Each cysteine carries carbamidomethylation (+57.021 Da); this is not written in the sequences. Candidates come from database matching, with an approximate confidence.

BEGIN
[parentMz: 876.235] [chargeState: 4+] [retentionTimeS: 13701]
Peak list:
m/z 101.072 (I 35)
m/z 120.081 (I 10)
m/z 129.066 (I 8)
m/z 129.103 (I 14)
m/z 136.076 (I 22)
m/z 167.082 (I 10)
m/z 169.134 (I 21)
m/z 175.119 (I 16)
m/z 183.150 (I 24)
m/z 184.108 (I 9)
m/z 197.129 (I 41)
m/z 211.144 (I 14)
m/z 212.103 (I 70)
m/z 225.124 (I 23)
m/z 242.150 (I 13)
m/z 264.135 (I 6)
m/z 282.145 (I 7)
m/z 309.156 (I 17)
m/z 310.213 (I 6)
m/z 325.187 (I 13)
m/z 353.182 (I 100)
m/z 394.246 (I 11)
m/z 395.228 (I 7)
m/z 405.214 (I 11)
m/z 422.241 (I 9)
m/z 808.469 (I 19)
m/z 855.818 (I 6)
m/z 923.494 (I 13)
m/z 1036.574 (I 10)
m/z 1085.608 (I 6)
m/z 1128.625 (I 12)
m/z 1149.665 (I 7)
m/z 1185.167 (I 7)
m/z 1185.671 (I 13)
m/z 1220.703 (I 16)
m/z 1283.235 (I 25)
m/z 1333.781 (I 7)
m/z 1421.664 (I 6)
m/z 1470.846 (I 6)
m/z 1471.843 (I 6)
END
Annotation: 101.072: Q immonium, 129.066: internal GA, 136.076: Y immonium, 175.119: y1, 183.150: internal PL-CO, 184.108: internal PN-CO, 197.129: a2, 211.144: internal PL, 212.103: internal PN, 225.124: b2, 242.150: internal LQ, 309.156: internal PNP, 310.213: internal LPV, 325.187: a3, 353.182: b3, 405.214: internal LQY, 422.241: internal PNPL, 808.469: y6, 855.818: y23 3+, 923.494: y7, 1036.574: y8, 1128.625: y20 2+, 1149.665: y9, 1185.167: y21 2+, 1185.671: y21 2+ isotope, 1220.703: y10, 1283.235: y23 2+, 1333.781: y11, 1470.846: y12, 1471.843: y12 isotope
Putative IDs:
#1 [-17.0265]-QLQYPNPLPVLSGAELEKAHLALIDYLTQKR (90%)
Mods: cyclisation to pyroglutamate on the N-terminus
Chemical formula: C161H257N41O46
Backbone bonds with an ion: 13 of 30
Protein's organism: Homo sapiens
Observed mass: 3500.911 Da
Residues the ladder does not order: Q1-L2, Y4-L8, P9-V10, S12-A19, Y26-K30

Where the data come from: The material is from Homo sapiens. Sample details: material: peripheral blood mononuclear cells; treatment: inflammatory stimulation; extract: nuclear proteins; method: Q Exactive LC-MS/MS. The protein sample was treated with trypsin for digestion. Frag. method: HCD.